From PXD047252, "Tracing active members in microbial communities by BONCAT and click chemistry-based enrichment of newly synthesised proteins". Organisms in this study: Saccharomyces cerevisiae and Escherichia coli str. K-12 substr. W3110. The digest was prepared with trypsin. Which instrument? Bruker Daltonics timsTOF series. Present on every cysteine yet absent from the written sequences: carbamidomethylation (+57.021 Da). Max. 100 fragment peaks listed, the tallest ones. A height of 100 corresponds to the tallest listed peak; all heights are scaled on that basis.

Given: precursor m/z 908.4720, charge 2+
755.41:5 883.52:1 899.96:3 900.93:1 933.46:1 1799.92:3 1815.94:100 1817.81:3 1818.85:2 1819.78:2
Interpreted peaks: y(7) at 755.41, y(8) at 883.52, b(9) at 933.46, prec-NH3^2 at 899.96, prec at 1815.94
Interpretation: GSSLQQGFQKPAQAVNR
Chance of being right: 0.60
Next best: something unlisted (0.40)